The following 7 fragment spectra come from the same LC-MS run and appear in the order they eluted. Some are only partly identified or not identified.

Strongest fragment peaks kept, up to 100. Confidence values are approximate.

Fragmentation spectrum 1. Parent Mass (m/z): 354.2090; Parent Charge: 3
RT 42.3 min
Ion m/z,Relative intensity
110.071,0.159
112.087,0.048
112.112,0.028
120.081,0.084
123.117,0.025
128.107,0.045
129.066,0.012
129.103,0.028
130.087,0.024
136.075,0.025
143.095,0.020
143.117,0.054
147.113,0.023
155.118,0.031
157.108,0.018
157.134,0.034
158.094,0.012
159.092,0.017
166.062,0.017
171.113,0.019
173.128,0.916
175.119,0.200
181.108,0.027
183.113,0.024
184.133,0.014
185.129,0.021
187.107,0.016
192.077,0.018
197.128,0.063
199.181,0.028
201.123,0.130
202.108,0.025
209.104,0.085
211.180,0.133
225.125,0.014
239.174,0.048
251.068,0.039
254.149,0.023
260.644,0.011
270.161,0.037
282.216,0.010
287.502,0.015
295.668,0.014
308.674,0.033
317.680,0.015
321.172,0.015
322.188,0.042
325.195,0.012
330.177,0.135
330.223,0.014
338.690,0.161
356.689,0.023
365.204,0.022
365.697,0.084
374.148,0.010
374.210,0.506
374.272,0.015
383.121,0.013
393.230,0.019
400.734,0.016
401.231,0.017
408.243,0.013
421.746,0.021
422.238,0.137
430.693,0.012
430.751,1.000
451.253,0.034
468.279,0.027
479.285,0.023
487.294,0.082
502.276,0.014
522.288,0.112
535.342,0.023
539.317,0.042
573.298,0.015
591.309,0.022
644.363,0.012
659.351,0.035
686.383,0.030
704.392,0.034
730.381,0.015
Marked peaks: 110.071 is immonium H | 112.087 is immonium R-NH3 | 157.108 is y1-H2O | 157.134 is int(IA-CO) | 158.094 is y1-NH3 | 173.128 is a2 | 175.119 is y1 | 181.108 is int(AH-CO) | 183.113 is b2-H2O | 185.129 is int(IA) | 201.123 is b2 | 209.104 is int(AH) | 270.161 is y4++ | 287.502 is y7+++ | 322.188 is int(IAH) | 325.195 is y8+++ | 330.177 is y5-NH3++ | 338.690 is y5++ | 365.204 is int(AHR) | 374.210 is y6++ | 422.238 is y7-NH3++ | 430.751 is y7++ | 451.253 is y3-NH3 | 468.279 is y3 | 487.294 is y8++ | 522.288 is y4-NH3 | 539.317 is y4 | 659.351 is y5-NH3 | 730.381 is y6-NH3
Possible sequences:
#1 SLIAHAHRR - firm

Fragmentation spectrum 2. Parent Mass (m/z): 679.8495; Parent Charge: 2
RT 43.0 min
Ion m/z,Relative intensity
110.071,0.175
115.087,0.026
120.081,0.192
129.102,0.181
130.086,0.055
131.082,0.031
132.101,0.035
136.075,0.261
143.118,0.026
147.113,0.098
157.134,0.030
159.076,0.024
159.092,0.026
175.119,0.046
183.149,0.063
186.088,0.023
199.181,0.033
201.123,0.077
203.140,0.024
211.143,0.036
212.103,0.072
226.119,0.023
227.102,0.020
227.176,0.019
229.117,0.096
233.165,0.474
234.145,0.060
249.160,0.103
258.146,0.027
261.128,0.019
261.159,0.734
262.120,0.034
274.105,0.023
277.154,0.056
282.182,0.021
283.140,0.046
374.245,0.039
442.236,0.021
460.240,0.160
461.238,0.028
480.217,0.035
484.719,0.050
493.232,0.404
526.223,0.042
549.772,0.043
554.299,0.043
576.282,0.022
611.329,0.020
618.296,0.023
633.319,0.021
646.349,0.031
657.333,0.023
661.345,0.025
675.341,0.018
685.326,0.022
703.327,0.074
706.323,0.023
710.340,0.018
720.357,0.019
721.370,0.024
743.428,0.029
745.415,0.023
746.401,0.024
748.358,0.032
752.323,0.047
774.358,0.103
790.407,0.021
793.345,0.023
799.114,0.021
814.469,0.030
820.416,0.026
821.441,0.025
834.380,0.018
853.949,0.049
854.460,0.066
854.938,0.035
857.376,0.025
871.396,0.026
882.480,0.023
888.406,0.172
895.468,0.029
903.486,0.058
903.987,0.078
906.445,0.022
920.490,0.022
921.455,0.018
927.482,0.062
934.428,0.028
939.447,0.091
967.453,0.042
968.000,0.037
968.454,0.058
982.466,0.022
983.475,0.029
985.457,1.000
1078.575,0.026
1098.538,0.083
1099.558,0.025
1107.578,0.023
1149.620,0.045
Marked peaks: 120.081 is immonium F | 129.102 is y1-H2O | 130.086 is y1-NH3 | 147.113 is y1 | 183.149 is int(IP-CO) | 186.088 is int(NA) | 199.181 is int(LI-CO) | 211.143 is int(IP) | 212.103 is int(PN) | 226.119 is int(QP) | 227.102 is int(PE) | 227.176 is int(LI) | 233.165 is a2 | 234.145 is y2 | 261.159 is b2 | 283.140 is int(PNA) | 374.245 is b3 | 460.240 is y4 | 484.719 is y9-NH3++ | 493.232 is y9++ | 526.223 is int(PNAS(fo)Q) | 549.772 is y10++ | 703.327 is y6 | 774.358 is y7 | 888.406 is y8 | 967.453 is y9-H2O | 985.457 is y9 | 1098.538 is y10
Possible sequences:
#1 FLIPNAS(fo)QPESK - good

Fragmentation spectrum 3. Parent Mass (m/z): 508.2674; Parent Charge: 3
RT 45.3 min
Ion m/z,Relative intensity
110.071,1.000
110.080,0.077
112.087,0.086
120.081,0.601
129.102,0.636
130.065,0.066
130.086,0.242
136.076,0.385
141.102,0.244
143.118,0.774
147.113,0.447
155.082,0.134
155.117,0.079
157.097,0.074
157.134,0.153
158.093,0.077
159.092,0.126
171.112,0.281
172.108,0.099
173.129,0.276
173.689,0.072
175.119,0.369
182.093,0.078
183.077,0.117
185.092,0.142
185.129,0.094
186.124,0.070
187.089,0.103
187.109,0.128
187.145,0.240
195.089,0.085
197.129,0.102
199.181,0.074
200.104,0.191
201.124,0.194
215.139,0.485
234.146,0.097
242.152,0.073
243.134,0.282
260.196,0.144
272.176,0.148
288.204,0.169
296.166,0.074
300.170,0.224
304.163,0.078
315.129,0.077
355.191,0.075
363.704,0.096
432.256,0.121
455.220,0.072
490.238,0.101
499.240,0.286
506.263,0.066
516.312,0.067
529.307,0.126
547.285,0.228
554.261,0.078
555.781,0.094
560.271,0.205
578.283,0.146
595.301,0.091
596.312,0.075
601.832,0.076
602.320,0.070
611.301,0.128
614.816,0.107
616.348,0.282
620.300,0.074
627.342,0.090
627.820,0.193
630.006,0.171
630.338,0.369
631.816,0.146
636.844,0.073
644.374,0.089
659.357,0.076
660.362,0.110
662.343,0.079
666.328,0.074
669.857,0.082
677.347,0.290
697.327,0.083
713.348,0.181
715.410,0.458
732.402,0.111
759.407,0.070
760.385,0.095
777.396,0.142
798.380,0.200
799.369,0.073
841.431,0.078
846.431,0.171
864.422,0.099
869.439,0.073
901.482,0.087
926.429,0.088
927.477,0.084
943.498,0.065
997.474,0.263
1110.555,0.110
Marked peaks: 110.071 is immonium H | 129.102 is y1-H2O | 130.086 is y1-NH3 | 136.076 is immonium Y | 143.118 is a2 | 147.113 is y1 | 171.112 is b2 | 234.146 is y2 | 490.238 is y8-H2O++ | 499.240 is y8++ | 555.781 is y9++ | 560.271 is y4 | 611.301 is y10-H2O++ | 620.300 is y10++ | 697.327 is y5 | 798.380 is y6 | 926.429 is y7 | 997.474 is y8 | 1110.555 is y9
Possible sequences:
#1 GLLEIAQTHYYSK - firm

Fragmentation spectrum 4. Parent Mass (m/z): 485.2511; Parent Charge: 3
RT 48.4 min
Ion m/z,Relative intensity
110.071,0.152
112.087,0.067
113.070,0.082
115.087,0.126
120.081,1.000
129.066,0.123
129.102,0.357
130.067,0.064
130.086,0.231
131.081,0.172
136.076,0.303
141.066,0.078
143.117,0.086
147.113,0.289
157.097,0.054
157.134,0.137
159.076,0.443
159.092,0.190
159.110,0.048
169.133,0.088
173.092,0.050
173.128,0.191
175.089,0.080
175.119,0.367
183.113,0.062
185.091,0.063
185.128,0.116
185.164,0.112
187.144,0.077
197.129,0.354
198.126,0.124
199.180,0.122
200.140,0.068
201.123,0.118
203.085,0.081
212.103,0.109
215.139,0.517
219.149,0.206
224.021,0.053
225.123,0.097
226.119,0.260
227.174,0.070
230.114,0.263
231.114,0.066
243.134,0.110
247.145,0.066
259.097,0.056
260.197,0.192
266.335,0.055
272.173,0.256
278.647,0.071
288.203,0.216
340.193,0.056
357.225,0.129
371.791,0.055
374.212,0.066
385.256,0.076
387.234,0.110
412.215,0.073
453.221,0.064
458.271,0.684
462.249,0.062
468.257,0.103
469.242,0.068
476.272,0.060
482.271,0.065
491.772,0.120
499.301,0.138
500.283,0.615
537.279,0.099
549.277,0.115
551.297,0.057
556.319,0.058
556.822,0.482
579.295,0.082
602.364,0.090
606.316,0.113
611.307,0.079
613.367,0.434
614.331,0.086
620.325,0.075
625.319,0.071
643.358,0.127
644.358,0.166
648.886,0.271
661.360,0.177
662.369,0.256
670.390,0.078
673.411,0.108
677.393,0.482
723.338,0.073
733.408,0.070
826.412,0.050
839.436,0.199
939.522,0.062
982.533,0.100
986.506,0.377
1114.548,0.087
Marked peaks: 112.087 is immonium R-NH3 | 120.081 is immonium F | 175.119 is y1 | 212.103 is int(AT(-h2o)G) | 215.139 is a2 | 225.123 is b2-H2O | 243.134 is b2 | 272.173 is y2 | 340.193 is b3 | 385.256 is y3 | 482.271 is y4-NH3 | 499.301 is y4 | 549.277 is y10-NH3++ | 606.316 is y11++ | 611.307 is y5-NH3 | 826.412 is b8 | 839.436 is y8 | 986.506 is y9 | 1114.548 is y10
Possible sequences:
#1 ELPQFAT(-h2o)GENLPR - fair
#2 ELPQFATGE(-h2o)NLPR - speculative

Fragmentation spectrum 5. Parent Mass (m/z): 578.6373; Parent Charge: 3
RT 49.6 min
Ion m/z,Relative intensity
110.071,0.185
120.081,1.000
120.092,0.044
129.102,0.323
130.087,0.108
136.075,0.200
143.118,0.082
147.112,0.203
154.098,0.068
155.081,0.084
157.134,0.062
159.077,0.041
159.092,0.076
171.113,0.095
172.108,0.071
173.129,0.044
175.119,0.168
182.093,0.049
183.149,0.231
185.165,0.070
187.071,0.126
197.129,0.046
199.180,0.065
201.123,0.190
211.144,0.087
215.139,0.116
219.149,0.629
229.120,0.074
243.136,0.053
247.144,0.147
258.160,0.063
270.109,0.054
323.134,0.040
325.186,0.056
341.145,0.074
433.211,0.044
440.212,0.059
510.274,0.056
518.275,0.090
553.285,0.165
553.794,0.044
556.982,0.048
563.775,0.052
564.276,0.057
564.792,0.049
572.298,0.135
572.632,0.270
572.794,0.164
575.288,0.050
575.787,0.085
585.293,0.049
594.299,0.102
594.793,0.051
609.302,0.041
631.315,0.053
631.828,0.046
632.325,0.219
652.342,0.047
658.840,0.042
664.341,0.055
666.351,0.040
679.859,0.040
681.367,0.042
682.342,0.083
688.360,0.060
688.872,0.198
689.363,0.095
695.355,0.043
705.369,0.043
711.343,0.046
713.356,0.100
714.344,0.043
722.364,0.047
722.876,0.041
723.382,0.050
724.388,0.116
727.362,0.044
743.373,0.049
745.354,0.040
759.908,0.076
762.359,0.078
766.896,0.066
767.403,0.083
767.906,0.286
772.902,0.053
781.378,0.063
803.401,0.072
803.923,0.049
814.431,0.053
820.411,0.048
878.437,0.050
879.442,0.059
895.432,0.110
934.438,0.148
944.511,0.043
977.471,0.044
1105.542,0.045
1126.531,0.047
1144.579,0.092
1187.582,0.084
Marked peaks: 120.081 is immonium F | 172.108 is a2 | 175.119 is y1 | 182.093 is b2-H2O | 270.109 is b3-NH3 | 341.145 is b4-NH3 | 518.275 is y8++ | 572.632 is parent-H2O+++ | 575.787 is y9++ | 632.325 is y10++ | 679.859 is y11-H2O++ | 681.367 is b7-H2O | 682.342 is b7-NH3 | 688.872 is y11++ | 695.355 is y5 | 724.388 is y12++ | 767.906 is y13++ | 879.442 is y7
Possible sequences:
#1 QASALIDRP(ox)APFFER - tentative
#2 QASALIDRPAP(ox)FFER - speculative

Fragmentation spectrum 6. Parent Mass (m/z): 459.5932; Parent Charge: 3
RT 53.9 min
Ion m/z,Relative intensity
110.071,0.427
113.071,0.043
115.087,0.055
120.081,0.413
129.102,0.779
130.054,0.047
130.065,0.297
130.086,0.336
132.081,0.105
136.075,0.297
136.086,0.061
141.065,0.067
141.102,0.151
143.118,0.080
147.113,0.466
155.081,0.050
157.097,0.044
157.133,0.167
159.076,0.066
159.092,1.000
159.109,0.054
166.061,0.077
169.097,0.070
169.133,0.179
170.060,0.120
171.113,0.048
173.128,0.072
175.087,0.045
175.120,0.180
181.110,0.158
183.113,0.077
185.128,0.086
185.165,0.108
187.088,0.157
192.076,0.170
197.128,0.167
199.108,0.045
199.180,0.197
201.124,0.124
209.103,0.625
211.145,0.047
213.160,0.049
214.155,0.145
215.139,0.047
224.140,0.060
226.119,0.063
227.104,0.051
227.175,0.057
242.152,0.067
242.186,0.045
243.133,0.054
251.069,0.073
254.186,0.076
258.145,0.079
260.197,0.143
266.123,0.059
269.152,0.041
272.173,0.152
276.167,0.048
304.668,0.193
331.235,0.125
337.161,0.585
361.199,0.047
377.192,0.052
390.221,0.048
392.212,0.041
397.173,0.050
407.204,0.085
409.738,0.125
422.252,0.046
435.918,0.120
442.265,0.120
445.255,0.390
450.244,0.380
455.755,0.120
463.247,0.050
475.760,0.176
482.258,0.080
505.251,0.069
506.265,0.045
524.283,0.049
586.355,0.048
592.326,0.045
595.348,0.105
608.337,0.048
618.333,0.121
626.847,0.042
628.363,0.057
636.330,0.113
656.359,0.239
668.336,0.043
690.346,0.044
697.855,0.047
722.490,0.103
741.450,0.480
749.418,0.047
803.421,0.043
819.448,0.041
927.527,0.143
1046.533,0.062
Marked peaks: 110.071 is immonium H | 129.102 is y1-H2O | 130.086 is y1-NH3 | 147.113 is y1 | 159.092 is immonium W | 181.110 is a2 | 209.103 is b2 | 242.186 is y2-H2O | 260.197 is y2 | 331.235 is y3 | 337.161 is b3 | 422.252 is a4 | 442.265 is y4 | 450.244 is b4 | 455.755 is y8-NH3++ | 628.363 is y6 | 636.330 is b5 | 741.450 is y7 | 927.527 is y8 | 1046.533 is b9
Possible sequences:
#1 AHQLWLSVE(-h2o)ALK - tentative
#2 AHQLWLS(-h2o)VEALK - speculative

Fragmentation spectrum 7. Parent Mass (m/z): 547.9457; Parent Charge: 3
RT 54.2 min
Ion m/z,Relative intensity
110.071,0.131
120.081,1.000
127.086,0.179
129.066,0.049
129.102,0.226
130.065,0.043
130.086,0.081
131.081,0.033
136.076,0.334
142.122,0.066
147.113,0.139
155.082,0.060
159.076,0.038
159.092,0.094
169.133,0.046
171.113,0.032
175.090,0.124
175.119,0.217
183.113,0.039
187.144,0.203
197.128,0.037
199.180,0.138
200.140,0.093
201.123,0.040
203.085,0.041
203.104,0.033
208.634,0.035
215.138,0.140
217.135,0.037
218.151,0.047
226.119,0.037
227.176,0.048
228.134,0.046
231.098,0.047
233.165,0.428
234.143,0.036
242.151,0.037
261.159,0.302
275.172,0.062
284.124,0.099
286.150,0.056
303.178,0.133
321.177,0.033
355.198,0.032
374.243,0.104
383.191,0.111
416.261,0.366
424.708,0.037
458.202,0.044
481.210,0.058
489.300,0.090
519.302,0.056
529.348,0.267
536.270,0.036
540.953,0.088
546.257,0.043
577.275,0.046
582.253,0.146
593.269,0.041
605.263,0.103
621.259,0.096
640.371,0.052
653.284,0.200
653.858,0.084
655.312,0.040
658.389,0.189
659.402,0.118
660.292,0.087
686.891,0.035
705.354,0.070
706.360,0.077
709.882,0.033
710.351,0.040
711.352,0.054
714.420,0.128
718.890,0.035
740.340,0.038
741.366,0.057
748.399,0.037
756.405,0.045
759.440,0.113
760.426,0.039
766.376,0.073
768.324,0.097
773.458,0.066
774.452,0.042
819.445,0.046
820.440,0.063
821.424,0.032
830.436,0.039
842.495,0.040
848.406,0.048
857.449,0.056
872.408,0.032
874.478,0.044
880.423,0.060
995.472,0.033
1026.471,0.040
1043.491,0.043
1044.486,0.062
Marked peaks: 129.102 is y1-H2O | 130.086 is y1-NH3 | 136.076 is immonium Y | 147.113 is y1 | 187.144 is a2 | 197.128 is b2-H2O | 215.138 is b2 | 234.143 is y2 | 321.177 is y3 | 481.210 is y4 | 582.253 is y5 | 653.284 is y6 | 766.376 is y7 | 880.423 is y8 | 1026.471 is y9-NH3 | 1043.491 is y9 | 1044.486 is y9 iso1
Possible sequences:
#1 LTPGEVYNLATC(cam)SSK picked at isotope +2 - good

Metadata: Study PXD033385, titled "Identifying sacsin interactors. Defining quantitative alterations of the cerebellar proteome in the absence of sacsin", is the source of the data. Species listed for the study: Homo sapiens and Mus musculus. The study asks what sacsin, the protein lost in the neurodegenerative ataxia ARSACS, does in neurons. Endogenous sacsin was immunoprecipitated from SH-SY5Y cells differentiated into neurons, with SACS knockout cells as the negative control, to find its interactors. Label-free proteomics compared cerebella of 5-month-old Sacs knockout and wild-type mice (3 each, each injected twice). Sample details: strain: C57BL/6; material: cerebellum; genotype: Sacs knockout; extract: whole tissue lysate (8 M urea); method: Orbitrap Exploris 480. Digest: trypsin. Peptide fragmentation: HCD.